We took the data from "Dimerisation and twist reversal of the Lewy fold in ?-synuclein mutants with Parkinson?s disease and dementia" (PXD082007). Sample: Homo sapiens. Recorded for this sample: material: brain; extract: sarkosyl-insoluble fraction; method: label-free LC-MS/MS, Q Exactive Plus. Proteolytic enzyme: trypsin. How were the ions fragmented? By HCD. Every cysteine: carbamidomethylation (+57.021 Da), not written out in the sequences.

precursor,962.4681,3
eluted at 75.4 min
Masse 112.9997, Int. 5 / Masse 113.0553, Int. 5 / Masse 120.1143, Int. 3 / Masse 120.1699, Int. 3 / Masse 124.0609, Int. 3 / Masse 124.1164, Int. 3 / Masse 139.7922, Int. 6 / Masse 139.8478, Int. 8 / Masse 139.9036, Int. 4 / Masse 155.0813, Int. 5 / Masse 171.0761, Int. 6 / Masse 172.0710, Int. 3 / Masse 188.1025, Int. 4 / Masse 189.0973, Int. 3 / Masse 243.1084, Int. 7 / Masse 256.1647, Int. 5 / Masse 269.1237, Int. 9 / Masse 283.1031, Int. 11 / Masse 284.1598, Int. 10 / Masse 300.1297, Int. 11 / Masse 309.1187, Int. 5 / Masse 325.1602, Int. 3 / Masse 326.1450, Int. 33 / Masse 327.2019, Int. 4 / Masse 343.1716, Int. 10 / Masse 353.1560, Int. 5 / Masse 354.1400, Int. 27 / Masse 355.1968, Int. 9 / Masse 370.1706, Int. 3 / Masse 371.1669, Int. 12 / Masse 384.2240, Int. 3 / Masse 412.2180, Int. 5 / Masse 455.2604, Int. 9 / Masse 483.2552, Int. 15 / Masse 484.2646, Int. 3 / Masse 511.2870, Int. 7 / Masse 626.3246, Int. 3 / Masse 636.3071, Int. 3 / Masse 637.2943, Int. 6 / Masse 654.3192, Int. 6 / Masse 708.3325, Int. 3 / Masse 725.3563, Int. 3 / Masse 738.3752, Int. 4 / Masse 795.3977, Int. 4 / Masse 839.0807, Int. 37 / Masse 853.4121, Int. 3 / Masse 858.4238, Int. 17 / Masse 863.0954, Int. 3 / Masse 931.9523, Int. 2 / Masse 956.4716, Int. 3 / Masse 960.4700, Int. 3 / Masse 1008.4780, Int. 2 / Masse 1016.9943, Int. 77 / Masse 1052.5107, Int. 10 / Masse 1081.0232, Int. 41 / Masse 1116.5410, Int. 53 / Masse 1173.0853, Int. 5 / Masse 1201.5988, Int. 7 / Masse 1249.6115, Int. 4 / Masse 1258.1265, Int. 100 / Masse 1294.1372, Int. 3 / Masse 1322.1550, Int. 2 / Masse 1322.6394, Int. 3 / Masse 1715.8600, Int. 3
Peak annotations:
511.2870  y5
738.3752  y8 +P[Oxidation]GG
795.3977  y9 +G
858.4238  y19 2+
931.9523  y20 2+ +F
960.4700  y21 2+ +G
1016.9943  y22 2+ +P[Oxidation]
1052.5107  y23 2+ +A
1081.0232  y24 2+ +G
1116.5410  y25 2+ +A
1173.0853  y26 2+ +I
1201.5988  y27 2+ +G
1258.1265  y28 2+ +P[Oxidation]
1322.1550  y30 2+ +GA
243.1084  b3 +GAN
300.1297  b4 +G
371.1669  b5 +A
654.3192  b8 +P[Oxidation]GI
725.3563  b9 +A
853.4121  b11 +GA
284.1598  y3-NH3
1008.4780  y22-NH3 2+
1249.6115  y28-NH3 2+
283.1031  b4-NH3
353.1560  b5-H2O
354.1400  b5-NH3
636.3071  b8-H2O
637.2943  b8-NH3
708.3325  b9-NH3
343.1716  a5
626.3246  a8
956.4716  p-H2O 3+
155.0813  internal GP
171.0761  internal P[Oxidation]G
172.0710  internal NG
355.1968  internal AP[Oxidation]GI
370.1706  internal SGPQ
412.2180  internal P[Oxidation]GIAG
483.2552  internal P[Oxidation]GIAGA
Hits:
1) GANGAP[Oxidation]GIAGAP[Oxidation]GFP[Oxidation]GARGPSGPQGP[Oxidation]GGPP[Oxidation]GPK (30%)
Measured neutral mass: 2884.382 Da